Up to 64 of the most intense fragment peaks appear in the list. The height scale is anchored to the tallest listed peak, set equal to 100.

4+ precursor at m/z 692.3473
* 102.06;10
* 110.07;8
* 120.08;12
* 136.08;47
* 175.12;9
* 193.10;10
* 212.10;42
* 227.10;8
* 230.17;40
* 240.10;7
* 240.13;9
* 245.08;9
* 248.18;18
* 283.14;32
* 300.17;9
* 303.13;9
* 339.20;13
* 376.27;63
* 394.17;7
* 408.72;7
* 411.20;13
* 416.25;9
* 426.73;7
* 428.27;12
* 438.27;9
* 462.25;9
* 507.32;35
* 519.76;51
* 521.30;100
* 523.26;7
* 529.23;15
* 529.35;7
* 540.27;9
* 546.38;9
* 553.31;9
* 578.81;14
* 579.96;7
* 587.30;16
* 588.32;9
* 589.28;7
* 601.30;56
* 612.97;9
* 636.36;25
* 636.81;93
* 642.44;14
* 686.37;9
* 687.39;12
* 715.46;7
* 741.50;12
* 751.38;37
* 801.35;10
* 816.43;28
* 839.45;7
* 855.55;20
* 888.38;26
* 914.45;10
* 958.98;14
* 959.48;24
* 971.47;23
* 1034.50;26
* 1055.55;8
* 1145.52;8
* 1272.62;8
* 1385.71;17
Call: [TMT6plex]-WHLGEADYALPNAQGYDEMK[TMT6plex]
Match probability: 99%
Next best: none
Modifications: a TMT 6/10/11-plex tag on the N-terminus and a TMT 6/10/11-plex tag on K20
Molecular formula: C119[13C]8H186N28[15N]2O37S
Share of listed intensity explained: 53%
Bond coverage: 14 of 19
Neutral mass: 2765.360 Da
Residues whose order the peaks leave open: L3-E5, P11-Q14
Matched peaks:
* 102.06 = imm E
* 110.07 = imm H
* 136.08 = imm Y
* 212.10 = internal-PN
* 230.17 = intact tag
* 245.08 = internal-DE
* 283.14 = internal-PNA
* 376.27 = y1
* 411.20 = internal-PNAQ
* 416.25 = b1
* 426.73 = b5 2+
* 462.25 = b6 2+
* 507.32 = y2
* 519.76 = b7 2+
* 553.31 = b2
* 601.30 = b8 2+
* 636.36 = y3
* 636.81 = b9 2+
* 751.38 = y4
* 914.45 = y5
* 971.47 = y6
* 1272.62 = b9
* 1385.71 = b10

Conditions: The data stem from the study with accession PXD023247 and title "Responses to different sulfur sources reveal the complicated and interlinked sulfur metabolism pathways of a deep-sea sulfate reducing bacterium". organism=Oceanidesulfovibrio marinus. Sample details: run type: fraction series; strain: CS1; material: cells. The proteins were cleaved with trypsin. Fragmentation: HCD; instrument: Q Exactive Plus.